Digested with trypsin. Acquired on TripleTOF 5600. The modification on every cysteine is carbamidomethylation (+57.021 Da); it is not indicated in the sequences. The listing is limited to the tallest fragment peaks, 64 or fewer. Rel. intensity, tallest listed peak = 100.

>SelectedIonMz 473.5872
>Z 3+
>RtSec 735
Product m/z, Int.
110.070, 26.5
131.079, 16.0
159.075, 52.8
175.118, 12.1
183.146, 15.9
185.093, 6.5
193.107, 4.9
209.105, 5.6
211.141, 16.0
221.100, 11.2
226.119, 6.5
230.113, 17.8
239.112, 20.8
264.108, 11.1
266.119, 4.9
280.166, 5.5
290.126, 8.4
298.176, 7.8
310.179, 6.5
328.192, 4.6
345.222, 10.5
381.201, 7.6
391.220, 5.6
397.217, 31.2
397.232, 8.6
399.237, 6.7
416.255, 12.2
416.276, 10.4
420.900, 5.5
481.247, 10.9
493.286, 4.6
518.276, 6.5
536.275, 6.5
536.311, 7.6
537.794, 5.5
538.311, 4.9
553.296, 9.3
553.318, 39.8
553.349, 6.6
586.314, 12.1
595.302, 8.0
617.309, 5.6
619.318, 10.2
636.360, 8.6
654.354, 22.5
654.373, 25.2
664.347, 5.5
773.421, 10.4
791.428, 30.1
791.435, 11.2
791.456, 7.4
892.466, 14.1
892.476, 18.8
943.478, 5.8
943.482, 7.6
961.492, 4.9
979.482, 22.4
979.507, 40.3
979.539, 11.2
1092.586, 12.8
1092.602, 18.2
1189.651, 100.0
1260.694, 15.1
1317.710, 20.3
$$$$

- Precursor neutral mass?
  1417.740 Da, the result of (m/z minus 1.00728) times 3.

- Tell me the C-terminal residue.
  That is arginine (R).

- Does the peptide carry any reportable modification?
  None to report.

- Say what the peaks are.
  imm H 110.070
a2 131.079
b2 159.075
y1 175.118
internal HA 209.105
internal GAP 226.119
b3 230.113
internal TH 239.112
internal PIS-18 280.166
internal PIS 298.176
y3-17 328.192
y3 345.222
y11(3+) 397.217
y4-17 399.237
y4 416.255
y12(3+) 420.900
y9-18(2+) 481.247
y10-18(2+) 537.794
y5 553.318
y11-18(2+) 586.314
y6-18 636.360
y6 654.373
y7-18 773.421
y7 791.428
y8 892.476
y9-18 961.492
y9 979.507
y10 1092.586
y11 1189.651
y12 1260.694
y13 1317.710

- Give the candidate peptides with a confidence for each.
  TGAPISTHTHAGLR
Match confidence: firm